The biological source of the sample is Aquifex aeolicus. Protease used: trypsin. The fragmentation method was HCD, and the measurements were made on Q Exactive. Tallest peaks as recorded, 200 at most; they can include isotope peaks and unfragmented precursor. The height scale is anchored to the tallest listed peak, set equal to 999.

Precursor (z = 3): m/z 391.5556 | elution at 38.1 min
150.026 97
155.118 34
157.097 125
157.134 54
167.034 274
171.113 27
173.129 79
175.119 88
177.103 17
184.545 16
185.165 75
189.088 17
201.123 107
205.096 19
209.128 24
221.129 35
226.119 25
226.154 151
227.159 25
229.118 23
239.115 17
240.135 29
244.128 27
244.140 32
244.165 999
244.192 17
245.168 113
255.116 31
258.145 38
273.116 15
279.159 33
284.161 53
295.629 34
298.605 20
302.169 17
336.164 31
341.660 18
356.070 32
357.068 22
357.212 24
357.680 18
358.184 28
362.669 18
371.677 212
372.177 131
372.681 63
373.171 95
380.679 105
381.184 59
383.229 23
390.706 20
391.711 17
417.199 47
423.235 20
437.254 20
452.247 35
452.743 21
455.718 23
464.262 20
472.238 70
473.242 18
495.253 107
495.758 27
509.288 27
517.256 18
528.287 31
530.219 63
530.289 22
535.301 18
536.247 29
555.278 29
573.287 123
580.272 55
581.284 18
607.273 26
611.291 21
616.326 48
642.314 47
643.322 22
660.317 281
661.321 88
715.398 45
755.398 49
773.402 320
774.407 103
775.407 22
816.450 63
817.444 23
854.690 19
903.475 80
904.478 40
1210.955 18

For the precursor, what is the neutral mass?
1171.645 Da, calculated as (m/z − 1.00728) × 3.

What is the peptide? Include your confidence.
GVISTVEKDPK [99%]

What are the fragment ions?
157.097	b2
226.154	y2-H2O
227.159	y2-H2O M+1
244.165	y2
245.168	y2 M+1
284.161	int(IST-H2O)
302.169	int(IST)
357.212	b4
373.171	int(EKD)
417.199	int(STVE)
452.247	y8 2+
472.238	int(VEKD)
473.242	int(VEKD) M+1
616.326	y5
715.398	y6
816.450	y7
903.475	y8
904.478	y8 M+1

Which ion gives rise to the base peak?
The peak at m/z 244.165 is y2: the last 2 residues (PK), charge 1+.

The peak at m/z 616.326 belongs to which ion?
At m/z 616.326: y5, corresponding to the last 5 residues (EKDPK), charge 1+.

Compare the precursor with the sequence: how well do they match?
Theoretical m/z = 391.5556, thus error = +0.1 ppm.